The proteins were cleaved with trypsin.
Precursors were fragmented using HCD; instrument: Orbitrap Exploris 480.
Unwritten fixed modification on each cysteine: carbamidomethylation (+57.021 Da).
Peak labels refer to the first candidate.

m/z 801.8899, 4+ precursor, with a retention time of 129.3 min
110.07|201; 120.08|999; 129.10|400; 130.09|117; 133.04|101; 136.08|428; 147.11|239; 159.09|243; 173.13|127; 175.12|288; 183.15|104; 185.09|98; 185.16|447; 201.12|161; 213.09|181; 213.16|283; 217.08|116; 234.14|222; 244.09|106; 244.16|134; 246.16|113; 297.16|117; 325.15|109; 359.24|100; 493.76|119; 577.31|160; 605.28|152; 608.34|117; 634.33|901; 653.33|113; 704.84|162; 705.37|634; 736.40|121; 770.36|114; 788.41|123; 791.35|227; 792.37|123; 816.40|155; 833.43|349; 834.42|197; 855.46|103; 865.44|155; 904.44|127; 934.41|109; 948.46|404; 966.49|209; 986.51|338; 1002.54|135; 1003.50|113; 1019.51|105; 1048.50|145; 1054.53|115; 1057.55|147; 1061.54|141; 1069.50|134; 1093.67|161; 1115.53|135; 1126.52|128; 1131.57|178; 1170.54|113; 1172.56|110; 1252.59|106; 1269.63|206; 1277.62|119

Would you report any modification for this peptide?
None.

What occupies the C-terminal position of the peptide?
R (arginine).

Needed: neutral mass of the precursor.
In daltons, 3203.530, from (m/z − 1.00728) × 4.

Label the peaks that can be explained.
175.12 is y(1), 246.16 is y(2), 359.24 is y(3), 577.31 is y(5), 634.33 is y(6), 705.37 is y(7), 833.43 is y(8), 948.46 is y(9), 1061.54 is y(10), 1277.62 is y(12), 213.16 is b(2), 855.46 is b(8), 1002.54 is b(9), 1131.57 is b(10), 704.84 is b(12)++, 770.36 is b(13)++, 816.40 is y(8)-NH3, 1172.56 is y(11)-H2O, 185.16 is a(2), 244.09 is int. DQ, 120.08 is immonium F, 136.08 is immonium Y

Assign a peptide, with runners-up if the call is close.
IVEEANKAFEYNMQIFSELDQAGSMLAR [99%]